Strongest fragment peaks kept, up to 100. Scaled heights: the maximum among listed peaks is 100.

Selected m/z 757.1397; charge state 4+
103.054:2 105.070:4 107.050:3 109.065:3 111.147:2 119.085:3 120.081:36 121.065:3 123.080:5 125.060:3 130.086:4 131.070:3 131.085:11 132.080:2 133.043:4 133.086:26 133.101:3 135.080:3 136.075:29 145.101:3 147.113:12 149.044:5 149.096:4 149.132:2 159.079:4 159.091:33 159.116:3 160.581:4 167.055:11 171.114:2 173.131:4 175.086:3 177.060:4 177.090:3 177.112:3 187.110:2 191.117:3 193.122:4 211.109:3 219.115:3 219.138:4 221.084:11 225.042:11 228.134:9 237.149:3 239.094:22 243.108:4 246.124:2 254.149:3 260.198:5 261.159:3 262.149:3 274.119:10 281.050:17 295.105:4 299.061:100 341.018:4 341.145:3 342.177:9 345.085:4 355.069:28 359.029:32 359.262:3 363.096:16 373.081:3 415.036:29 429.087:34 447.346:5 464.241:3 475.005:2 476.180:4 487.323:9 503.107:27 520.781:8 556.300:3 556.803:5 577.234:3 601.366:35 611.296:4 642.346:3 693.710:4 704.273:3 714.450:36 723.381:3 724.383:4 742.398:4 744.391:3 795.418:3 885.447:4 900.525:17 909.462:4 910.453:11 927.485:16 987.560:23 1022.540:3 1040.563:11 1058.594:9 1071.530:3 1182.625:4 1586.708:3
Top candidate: LGTVEELANLAAFLC(cam)SDYASWINGAVIK (99%)
Monoisotopic mass: 3024.5267 Da
Precursor error: +1.0 ppm
Bonds covered: 14 of 27
Protein: 2,4-dienoyl-CoA reductase [(3E)-enoyl-CoA-producing], mitochondrial (DECR1, Q16698)
Position in protein: 271-298
Species: Homo sapiens
Order taken from the database: L1-G2, T3-L7, A8-N9, F13-Y18, G24-A25
Peak labels:
120.081	immonium F
130.086	y1-NH3
133.043	immonium C(cam)
136.075	immonium Y
147.113	y1
159.091	immonium W
171.114	b2
228.134	GAV internal
243.108	NGA internal
254.149	b3-H2O
260.198	y2
342.177	NGAV internal
345.085	C(cam)SD-H2O internal
359.262	y3
363.096	C(cam)SD internal
476.180	LC(cam)SD internal
487.323	y5
601.366	y6
611.296	b6-H2O
714.450	y7
724.383	b7-H2O
742.398	b7
795.418	b8-H2O
900.525	y8
909.462	b9-H2O
910.453	b9-NH3
927.485	b9
987.560	y9
1022.540	b10-H2O
1040.563	b10
1058.594	y10
1182.625	b12

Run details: Derived from Homo sapiens. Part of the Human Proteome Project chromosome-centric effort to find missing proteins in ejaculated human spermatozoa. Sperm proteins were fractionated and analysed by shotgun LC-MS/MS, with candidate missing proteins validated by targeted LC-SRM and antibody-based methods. Conditions of this sample: material: ejaculated spermatozoa. Digested with trypsin. Peptides were fragmented with HCD.